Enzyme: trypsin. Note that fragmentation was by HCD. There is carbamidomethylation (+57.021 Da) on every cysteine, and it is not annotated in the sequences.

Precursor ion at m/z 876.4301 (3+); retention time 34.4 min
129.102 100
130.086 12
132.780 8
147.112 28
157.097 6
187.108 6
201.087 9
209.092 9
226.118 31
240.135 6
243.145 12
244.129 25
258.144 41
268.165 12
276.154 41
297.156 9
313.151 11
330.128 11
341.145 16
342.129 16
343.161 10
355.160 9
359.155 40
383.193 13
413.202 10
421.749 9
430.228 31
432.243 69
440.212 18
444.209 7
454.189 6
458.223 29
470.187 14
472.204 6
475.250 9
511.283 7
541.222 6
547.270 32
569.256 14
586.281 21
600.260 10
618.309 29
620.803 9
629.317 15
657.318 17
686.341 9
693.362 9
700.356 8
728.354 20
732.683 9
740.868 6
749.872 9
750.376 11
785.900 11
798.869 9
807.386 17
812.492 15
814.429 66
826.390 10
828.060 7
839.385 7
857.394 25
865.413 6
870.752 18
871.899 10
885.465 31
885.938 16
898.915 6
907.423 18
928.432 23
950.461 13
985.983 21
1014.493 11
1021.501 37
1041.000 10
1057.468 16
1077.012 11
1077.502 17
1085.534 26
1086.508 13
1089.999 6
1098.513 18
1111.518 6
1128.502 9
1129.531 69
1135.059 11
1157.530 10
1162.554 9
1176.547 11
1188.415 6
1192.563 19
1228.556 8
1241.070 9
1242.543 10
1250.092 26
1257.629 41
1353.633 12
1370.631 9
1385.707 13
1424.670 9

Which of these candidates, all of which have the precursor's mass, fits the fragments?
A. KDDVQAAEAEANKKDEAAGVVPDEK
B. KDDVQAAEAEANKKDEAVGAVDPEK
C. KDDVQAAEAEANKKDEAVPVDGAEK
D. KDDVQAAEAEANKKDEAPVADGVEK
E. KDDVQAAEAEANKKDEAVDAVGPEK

Candidate D.

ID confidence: 99%
Peak annotations: 147.11 = y1 | 276.15 = y2 | 432.24 = y4 | 547.27 = y5 | 618.31 = y6 | 814.43 = y8 | 885.47 = y9 | 1014.49 = y10 | 1129.53 = y11 | 1257.63 = y12 | 629.32 = y12 2+ | 1385.71 = y13 | 693.36 = y13 2+ | 750.38 = y14 2+ | 785.90 = y15 2+ | 885.94 = y17 2+ | 950.46 = y18 2+ | 985.98 = y19 2+ | 1021.50 = y20 2+ | 1085.53 = y21 2+ | 1135.06 = y22 2+ | 1192.56 = y23 2+ | 1250.09 = y24 2+ | 244.13 = b2 | 359.16 = b3 | 458.22 = b4 | 586.28 = b5 | 657.32 = b6 | 728.35 = b7 | 857.39 = b8 | 928.43 = b9 | 1057.47 = b10 | 1128.50 = b11 | 1242.54 = b12 | 1370.63 = b13 | 749.87 = b14 2+ | 807.39 = b15 2+ | 871.90 = b16 2+ | 907.42 = b17 2+ | 1041.00 = b20 2+ | 1098.51 = b21 2+ | 1176.55 = b23 2+ | 1241.07 = b24 2+ | 129.10 = y1-H2O | 130.09 = y1-NH3 | 258.14 = y2-H2O | 700.36 = y7-NH3 | 1111.52 = y11-H2O | 620.80 = y12-NH3 2+ | 1077.01 = y21-NH3 2+ | 226.12 = b2-H2O | 341.15 = b3-H2O | 342.13 = b3-NH3 | 440.21 = b4-H2O | 569.26 = b5-NH3 | 839.39 = b8-H2O | 1353.63 = b13-NH3 | 740.87 = b14-H2O 2+ | 798.87 = b15-NH3 2+ | 898.92 = b17-NH3 2+ | 1090.00 = b21-NH3 2+ | 430.23 = a4 | 870.75 = prec-NH3 3+ | 157.10 = internal GV | 201.09 = internal AE | 243.15 = internal NK | 268.17 = internal APV | 330.13 = internal DDV | 343.16 = internal DVQ | 383.19 = internal PVAD | 444.21 = internal KDEA